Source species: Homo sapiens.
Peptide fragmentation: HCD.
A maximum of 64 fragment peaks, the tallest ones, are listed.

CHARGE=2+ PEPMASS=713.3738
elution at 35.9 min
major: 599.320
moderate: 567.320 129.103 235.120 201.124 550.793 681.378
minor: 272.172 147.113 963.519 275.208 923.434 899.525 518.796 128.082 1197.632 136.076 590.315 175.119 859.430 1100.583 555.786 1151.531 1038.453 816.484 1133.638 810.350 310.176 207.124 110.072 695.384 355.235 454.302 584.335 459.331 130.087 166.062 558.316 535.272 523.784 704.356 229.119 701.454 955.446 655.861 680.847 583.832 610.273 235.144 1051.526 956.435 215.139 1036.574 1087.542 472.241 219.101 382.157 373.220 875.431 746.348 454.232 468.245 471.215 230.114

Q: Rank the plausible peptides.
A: DIPHM[+15.9949]DIEALKK
Confidence: 99%

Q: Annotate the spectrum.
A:
147.113 → y1+
275.208 → y2+
459.331 → y4+
701.454 → y6+
816.484 → y7+
963.519 → y8+
1100.583 → y9+
550.793 → y9++
1197.632 → y10+
599.320 → y10++
655.861 → y11++
229.119 → b2+
610.273 → b5+
1038.453 → b9+
129.103 → y1-H2O+
130.087 → y1-NH3+
899.525 → y8-CH4SO+
1036.574 → y9-CH4SO+
518.796 → y9-CH4SO++
1133.638 → y10-CH4SO+
567.320 → y10-CH4SO++
590.315 → y10-H2O++
1087.542 → b10-CH4SO+
201.124 → a2+
681.378 → parent-CH4SO++
207.124 → internal-PH-CO
235.120 → internal-PH
382.157 → internal-PHM[+15.9949]
110.072 → imm. H

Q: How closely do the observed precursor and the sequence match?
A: The calculated m/z comes out at 713.3740, for an error of -0.2 ppm.